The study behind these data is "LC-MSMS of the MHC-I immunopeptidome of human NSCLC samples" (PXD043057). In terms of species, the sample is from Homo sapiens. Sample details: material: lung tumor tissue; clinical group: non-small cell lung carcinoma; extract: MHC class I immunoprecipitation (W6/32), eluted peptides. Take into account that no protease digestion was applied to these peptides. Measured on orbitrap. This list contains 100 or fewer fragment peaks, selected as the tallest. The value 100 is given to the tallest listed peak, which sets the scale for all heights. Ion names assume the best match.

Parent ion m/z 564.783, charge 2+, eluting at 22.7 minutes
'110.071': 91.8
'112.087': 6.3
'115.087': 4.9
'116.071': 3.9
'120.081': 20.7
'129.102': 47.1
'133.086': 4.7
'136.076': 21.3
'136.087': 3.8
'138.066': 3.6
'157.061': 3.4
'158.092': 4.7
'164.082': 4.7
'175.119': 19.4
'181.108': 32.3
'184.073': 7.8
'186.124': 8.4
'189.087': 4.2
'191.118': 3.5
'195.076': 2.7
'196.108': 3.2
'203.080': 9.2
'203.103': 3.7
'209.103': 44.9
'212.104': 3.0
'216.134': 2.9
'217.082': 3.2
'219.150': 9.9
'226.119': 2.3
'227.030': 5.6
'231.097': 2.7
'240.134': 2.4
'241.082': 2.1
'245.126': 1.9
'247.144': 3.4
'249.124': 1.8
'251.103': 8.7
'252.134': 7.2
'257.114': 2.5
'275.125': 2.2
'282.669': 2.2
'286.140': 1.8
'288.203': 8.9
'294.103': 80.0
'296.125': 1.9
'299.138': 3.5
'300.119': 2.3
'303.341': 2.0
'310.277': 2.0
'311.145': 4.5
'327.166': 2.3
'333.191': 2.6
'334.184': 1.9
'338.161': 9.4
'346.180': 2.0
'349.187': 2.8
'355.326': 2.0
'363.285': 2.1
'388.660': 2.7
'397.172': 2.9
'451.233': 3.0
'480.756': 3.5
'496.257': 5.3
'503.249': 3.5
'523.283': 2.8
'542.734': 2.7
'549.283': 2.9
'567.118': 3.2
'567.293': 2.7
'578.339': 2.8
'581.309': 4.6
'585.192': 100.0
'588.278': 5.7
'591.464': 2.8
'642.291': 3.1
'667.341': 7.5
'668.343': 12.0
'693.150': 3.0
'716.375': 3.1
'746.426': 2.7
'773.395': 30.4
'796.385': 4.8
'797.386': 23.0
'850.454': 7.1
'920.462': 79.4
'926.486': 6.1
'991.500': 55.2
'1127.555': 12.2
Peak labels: 175.119: y1 +R; 588.278: y4 +YYS; 716.375: y5 +K; 773.395: y6 +G; 920.462: y7 +F; 991.500: y8 +A; 496.257: y8++; 209.103: b2 +HA; 158.092: y1-NH3; 245.126: y2-NH3; 338.161: b3-H2O; 523.283: b5-H2O; 181.108: a2; 186.124: GK internal; 251.103: YS internal; 333.191: FGK internal; 349.187: GKY internal; 110.071: imm. H; 112.087: imm. R-NH3; 120.081: imm. F; 136.076: imm. Y
Match: HAFGKYYSR - 99%
Elemental formula: C53H73N15O13
Calculated mass: 1127.5512 Da
Explained intensity: 48%
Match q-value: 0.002
Species: Homo sapiens
Measured neutral mass: 1127.551 Da